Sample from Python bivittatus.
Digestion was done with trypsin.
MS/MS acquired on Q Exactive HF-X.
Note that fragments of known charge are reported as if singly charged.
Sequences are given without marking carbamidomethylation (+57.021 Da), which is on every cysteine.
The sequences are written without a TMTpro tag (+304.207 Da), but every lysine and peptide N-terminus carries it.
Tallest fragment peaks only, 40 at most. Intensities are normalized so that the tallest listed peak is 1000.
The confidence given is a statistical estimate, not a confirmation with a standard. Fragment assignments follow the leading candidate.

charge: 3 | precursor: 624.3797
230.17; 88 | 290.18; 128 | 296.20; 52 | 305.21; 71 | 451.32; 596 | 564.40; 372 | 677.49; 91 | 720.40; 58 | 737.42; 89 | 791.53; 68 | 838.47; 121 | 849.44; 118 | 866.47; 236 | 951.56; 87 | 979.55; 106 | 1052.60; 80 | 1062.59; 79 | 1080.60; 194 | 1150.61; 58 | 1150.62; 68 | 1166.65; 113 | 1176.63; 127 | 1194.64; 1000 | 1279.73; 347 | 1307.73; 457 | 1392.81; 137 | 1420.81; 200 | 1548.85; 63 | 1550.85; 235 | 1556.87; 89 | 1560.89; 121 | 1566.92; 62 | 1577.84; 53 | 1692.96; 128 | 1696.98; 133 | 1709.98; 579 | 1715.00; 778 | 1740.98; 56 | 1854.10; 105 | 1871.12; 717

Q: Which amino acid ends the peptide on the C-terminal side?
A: The residue is lysine (K).

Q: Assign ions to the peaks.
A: 451.32 y(1) | 564.40 y(2) | 677.49 y(3) | 791.53 y(4) | 737.42 b(3) | 866.47 b(4) | 979.55 b(5) | 1080.60 b(6) | 1194.64 b(7) | 1307.73 b(8) | 1420.81 b(9) | 1392.81 y(9)-H2O | 720.40 b(3)-NH3 | 849.44 b(4)-NH3 | 1062.59 b(6)-H2O | 1176.63 b(7)-H2O | 838.47 a(4) | 951.56 a(5) | 1052.60 a(6) | 1166.65 a(7) | 1279.73 a(8) | 1871.12 precursor | 305.21 intact tag

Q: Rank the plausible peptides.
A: RFEELTNLIK
Estimated probability: 99%

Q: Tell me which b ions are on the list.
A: b3, b4, b5, b6, b7, b8 and b9.